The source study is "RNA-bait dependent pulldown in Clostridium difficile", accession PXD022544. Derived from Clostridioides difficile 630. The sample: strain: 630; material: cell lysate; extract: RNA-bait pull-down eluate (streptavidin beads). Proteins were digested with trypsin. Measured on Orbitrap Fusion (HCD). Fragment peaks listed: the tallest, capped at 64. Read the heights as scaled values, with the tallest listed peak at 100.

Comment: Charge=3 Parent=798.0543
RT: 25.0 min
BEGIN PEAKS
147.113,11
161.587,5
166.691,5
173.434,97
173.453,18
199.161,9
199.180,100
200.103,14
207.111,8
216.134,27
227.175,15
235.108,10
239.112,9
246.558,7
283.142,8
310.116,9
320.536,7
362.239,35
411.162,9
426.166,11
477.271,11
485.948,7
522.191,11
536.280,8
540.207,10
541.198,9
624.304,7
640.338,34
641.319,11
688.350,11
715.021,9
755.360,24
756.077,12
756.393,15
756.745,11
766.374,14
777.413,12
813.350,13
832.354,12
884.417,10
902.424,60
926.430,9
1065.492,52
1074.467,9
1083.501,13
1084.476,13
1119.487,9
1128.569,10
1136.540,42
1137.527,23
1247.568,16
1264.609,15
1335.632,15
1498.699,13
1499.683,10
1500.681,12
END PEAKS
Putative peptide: IIGDHTEKYAQAYFDYDSKK, 99%
Modifications: none
Chemical formula: C109H158N26O35
Backbone bonds with an ion: 14 of 19
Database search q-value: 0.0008
Source protein: Pyruvate:ferredoxin oxidoreductase (pfo, Q183B6)
Position in protein: 439-458
Organism: Clostridioides difficile
Neutral mass: 2391.141 Da
Peak annotations:
147.113,y1 +K
362.239,y3 +SK
477.271,y4 +D
640.338,y5 +Y
755.360,y6 +D
902.424,y7 +F
1065.492,y8 +Y
1136.540,y9 +A
1264.609,y10 +Q
1335.632,y11 +A
1498.699,y12 +Y
1083.501,y18++
227.175,b2 +II
536.280,b5 +GDH
766.374,b7 +TE
1128.569,b10 +KYA
884.417,y7-H2O
1119.487,y9-NH3
1247.568,y10-NH3
1074.467,y18-H2O++
199.180,a2
200.103,int. AQ
207.111,int. YA-CO
216.134,int. SK
235.108,int. YA
310.116,int. GDH
411.162,int. GDHT
426.166,int. YFD
541.198,int. FDYD